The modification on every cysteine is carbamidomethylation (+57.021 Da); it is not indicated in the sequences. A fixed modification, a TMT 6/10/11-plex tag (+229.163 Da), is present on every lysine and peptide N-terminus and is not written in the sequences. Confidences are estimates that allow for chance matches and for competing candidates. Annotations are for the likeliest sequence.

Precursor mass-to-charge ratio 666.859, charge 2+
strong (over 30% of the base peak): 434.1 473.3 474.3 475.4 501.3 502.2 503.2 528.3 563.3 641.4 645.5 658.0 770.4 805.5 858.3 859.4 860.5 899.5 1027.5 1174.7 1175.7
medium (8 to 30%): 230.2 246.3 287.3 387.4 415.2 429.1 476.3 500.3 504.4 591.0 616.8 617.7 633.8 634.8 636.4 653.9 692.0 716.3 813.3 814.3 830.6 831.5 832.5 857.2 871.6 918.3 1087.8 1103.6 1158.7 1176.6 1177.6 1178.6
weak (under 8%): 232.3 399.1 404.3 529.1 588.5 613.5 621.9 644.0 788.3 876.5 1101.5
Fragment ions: 434.1 is y3+ +QMR | 563.3 is y4+ +E | 805.5 is y6+ +LE | 918.3 is y7+ +I | 287.3 is b1+ +G | 415.2 is b2+ +Q | 528.3 is b3+ +I | 641.4 is b4+ +L | 770.4 is b5+ +E | 899.5 is b6+ +E | 1027.5 is b7+ +Q | 1158.7 is b8+ +M | 788.3 is y6-NH3+ | 387.4 is a2+ | 500.3 is a3+ | 613.5 is a4+ | 658.0 is precursor-H2O++
Peptide: GQILEEQMR, 0.99
Modified residues: only the fixed ones | Calculated monoisotopic mass: 1331.7070 Da | Share of listed intensity explained: 29% | Cleavages seen: 8 of 8 | Source protein: FMP27/BLTP2/Hobbit GFWDK motif-containing RBG unit domain-containing protein (PAPYR_8080, A0ABQ8UFG2) | Protein positions: 1239-1247 | Protein's organism: Paratrimastix pyriformis

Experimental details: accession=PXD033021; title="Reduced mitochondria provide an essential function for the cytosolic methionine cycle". Biological source: Paratrimastix pyriformis. Recorded for this sample: material: cells; tmt channels: differential centrifugation subcellular fractions (LOPIT). The proteins had been digested by trypsin. Instrument and fragmentation method: Orbitrap Fusion, CID. Low-resolution MS/MS; allow 0.5 m/z on fragment masses.